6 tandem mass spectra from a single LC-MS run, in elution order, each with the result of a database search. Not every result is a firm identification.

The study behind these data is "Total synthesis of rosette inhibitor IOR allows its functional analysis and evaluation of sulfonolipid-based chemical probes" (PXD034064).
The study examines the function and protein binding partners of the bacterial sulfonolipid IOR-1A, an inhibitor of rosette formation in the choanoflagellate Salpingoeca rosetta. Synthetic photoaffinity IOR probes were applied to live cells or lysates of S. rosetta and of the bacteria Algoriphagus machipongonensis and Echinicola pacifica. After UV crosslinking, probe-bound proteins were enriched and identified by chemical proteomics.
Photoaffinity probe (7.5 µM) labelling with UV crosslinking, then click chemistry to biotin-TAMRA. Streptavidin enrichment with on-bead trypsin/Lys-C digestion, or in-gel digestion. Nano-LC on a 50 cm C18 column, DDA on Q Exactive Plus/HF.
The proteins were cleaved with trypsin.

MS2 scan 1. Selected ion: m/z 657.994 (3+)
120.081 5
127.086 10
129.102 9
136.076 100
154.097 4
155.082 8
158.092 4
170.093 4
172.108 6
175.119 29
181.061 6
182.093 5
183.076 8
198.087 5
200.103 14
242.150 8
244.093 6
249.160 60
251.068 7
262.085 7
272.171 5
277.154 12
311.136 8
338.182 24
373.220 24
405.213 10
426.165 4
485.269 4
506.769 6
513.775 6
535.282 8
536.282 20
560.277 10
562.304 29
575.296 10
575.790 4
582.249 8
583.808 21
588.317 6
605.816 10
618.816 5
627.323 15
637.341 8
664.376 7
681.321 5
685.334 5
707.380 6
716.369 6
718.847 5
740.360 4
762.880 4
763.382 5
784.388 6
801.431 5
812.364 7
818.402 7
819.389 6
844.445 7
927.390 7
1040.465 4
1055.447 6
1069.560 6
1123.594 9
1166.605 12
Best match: YLQAQDSPGPAHK[Carbamyl]YPTR
ID confidence: favoured
Alternative assignments: none found
Precursor neutral mass: 1970.960 Da
Annotated peaks: 175.119 (y1) | 373.220 (y3) | 536.282 (y4) | 707.380 (y5) | 844.445 (y6) | 506.769 (y8^2+) | 1069.560 (y9) | 535.282 (y9^2+) | 1166.605 (y10) | 583.808 (y10^2+) | 627.323 (y11^2+) | 784.388 (y14^2+) | 277.154 (b2) | 405.213 (b3) | 718.847 (b13^2+) | 158.092 (y1-NH3) | 575.296 (y10-NH3^2+) | 618.816 (y11-NH3^2+) | 740.360 (y13-NH3^2+) | 1040.465 (b10-NH3) | 249.160 (a2) | 127.086 (internal PG-CO) | 155.082 (internal PG) | 172.108 (internal QA-CO) | 200.103 (internal QA) | 242.150 (internal LQ) | 244.093 (internal QD) | 136.076 (Imm-Y)

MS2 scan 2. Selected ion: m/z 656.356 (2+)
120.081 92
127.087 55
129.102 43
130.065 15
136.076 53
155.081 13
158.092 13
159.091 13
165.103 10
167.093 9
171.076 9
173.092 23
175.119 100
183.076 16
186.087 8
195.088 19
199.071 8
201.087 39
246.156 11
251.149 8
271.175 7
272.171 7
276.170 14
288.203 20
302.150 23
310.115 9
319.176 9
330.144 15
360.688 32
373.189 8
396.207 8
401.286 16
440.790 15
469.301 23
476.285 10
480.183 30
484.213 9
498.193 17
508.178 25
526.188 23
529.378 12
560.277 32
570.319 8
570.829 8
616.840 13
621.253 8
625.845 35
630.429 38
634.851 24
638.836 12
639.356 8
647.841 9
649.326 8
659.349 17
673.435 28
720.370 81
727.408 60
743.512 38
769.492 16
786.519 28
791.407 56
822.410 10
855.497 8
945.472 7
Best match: no reliable match
Precursor neutral mass: 1310.697 Da

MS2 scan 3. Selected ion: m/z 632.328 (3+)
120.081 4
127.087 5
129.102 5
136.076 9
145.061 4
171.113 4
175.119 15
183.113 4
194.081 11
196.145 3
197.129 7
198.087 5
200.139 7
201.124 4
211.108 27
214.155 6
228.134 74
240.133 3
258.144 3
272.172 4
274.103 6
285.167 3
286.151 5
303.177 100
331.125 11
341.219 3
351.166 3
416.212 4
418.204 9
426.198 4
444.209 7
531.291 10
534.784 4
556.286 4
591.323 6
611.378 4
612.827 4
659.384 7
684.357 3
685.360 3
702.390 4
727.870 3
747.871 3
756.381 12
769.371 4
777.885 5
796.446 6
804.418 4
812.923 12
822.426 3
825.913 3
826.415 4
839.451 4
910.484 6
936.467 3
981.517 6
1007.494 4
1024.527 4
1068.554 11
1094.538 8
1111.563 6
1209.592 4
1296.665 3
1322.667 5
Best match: unidentified
Precursor neutral mass: 1893.962 Da

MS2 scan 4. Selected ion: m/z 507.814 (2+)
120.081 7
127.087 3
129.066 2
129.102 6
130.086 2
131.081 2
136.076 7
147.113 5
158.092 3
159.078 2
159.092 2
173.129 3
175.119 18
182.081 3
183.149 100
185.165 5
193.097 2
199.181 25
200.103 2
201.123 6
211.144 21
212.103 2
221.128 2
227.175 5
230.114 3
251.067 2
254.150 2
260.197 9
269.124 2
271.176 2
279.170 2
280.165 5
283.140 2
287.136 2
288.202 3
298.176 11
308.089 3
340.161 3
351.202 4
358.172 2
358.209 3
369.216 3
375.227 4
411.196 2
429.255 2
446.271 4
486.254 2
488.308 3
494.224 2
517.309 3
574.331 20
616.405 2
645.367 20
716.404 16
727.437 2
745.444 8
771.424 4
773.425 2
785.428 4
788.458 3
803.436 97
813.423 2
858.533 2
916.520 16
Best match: [Carbamyl]-LIEKLDIK
ID confidence: outside chance
Alternative assignments: LIEK[Carbamyl]LDIK - outside chance
Precursor neutral mass: 1013.613 Da
Annotated peaks, taking the likeliest candidate: 147.113 (y1) | 260.197 (y2) | 375.227 (y3) | 488.308 (y4) | 616.405 (y5) | 745.444 (y6) | 858.533 (y7) | 130.086 (y1-NH3) | 727.437 (y6-H2O) | 369.216 (b6-H2O^2+) | 129.102 (a1)

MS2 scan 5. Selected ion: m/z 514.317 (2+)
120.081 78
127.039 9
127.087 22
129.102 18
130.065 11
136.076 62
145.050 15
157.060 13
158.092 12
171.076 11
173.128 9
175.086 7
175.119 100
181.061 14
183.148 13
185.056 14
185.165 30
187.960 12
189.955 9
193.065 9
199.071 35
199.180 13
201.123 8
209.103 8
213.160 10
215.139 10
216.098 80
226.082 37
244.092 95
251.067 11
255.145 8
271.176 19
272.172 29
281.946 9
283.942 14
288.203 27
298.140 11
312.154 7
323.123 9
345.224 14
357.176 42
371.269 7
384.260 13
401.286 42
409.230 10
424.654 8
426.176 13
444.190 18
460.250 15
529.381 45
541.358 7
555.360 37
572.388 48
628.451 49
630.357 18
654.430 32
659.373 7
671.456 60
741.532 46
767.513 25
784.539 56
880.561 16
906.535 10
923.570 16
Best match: NELVK[Carbamyl]ILR
ID confidence: probable
Alternative assignments: none found
Modified residues: carbamylation on K5
Protein: RNA helicase (PTSG_08233, F2UID7)
Residues: 699-706
Precursor neutral mass: 1026.619 Da
Residues whose order the peaks leave open: N1-E2
Annotated peaks: 175.119 (y1) | 288.203 (y2) | 401.286 (y3) | 572.388 (y4) | 671.456 (y5) | 784.539 (y6) | 244.092 (b2) | 357.176 (b3) | 158.092 (y1-NH3) | 271.176 (y2-NH3) | 384.260 (y3-NH3) | 555.360 (y4-NH3) | 654.430 (y5-NH3) | 767.513 (y6-NH3) | 226.082 (b2-H2O) | 216.098 (a2) | 185.165 (internal LV-CO) | 213.160 (internal LV)

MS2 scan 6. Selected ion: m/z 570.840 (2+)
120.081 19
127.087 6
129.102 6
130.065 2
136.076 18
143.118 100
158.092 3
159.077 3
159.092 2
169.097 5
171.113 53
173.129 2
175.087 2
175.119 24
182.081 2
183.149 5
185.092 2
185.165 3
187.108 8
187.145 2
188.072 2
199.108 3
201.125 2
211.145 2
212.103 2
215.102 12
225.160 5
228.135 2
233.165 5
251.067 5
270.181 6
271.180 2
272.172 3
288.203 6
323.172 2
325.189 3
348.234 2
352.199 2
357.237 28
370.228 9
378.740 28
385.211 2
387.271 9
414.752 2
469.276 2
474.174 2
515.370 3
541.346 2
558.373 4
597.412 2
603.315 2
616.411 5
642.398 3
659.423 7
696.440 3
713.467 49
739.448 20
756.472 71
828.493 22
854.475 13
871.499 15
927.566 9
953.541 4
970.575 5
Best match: GIVDPTK[Carbamyl]VIR
ID confidence: probable
Alternative assignments: none found
Modified residues: carbamylation on K7
Protein: Heat shock protein 60 (PTSG_09311, F2UM96)
Residues: 512-521
Precursor neutral mass: 1139.665 Da
Residues whose order the peaks leave open: G1-I2
Annotated peaks: 175.119 (y1) | 288.203 (y2) | 387.271 (y3) | 558.373 (y4) | 659.423 (y5) | 756.472 (y6) | 378.740 (y6^2+) | 871.499 (y7) | 970.575 (y8) | 171.113 (b2) | 270.181 (b3) | 385.211 (b4) | 158.092 (y1-NH3) | 541.346 (y4-NH3) | 642.398 (y5-NH3) | 739.448 (y6-NH3) | 370.228 (y6-NH3^2+) | 854.475 (y7-NH3) | 953.541 (y8-NH3) | 143.118 (a2) | 187.108 (internal VD-CO) | 199.108 (internal PT) | 215.102 (internal VD) | 469.276 (internal PTK[Carbamyl]V)